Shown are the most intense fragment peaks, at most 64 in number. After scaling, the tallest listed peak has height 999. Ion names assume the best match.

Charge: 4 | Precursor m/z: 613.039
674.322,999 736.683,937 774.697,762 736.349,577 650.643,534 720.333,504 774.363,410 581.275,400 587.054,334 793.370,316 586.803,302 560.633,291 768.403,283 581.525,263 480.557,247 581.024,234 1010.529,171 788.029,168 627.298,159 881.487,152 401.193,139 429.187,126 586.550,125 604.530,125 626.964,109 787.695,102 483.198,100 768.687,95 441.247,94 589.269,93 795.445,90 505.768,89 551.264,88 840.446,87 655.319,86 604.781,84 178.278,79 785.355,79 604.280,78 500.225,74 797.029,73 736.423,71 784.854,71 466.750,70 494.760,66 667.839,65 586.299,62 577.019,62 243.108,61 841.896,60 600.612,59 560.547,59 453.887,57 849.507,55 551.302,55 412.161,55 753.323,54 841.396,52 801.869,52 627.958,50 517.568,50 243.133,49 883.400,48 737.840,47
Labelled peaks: y(17)(3+) = 674.322, y(18)(3+) iso1 = 736.683, y(19)(3+) iso1 = 774.697, y(18)(3+) = 736.349, y(16)(3+) = 650.643, y(19)(3+) = 774.363, y(19)(4+) iso1 = 581.275, y(20)(3+) = 793.370, y(19)(4+) iso2 = 581.525, y(19)(4+) = 581.024, y(15)(3+) iso1 = 627.298, a(4) = 401.193, b(4) = 429.187, y(15)(3+) = 626.964, b(5)-17 = 483.198, y(14)(3+) = 589.269, y(4) = 551.264, b(5) = 500.225, b(3) = 243.108, y(11)(3+) = 453.887, b(4)-17 = 412.161, y(6) = 753.323, y(13)(2+) = 801.869, y(14)(2+) = 883.400, y(12)(2+) = 737.840
Leading candidate: AGNWAAIYQDIRHEASDFPC(cam)K [99%]
Modifications: carbamidomethylation on C20 | Elemental formula: C108H157N31O33S | Monoisotopic mass: 2448.1281 Da | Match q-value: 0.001 | Protein's organism: Mus musculus | Measured neutral mass: 2448.127 Da

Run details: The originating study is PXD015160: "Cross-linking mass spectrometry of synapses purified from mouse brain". The specimen is from Mus musculus. Experimental condition: material: hippocampal synaptosomes; treatment: DSSO cross-linking. The peptides result from digestion with trypsin. Data were collected with CID fragmentation on LTQ Orbitrap.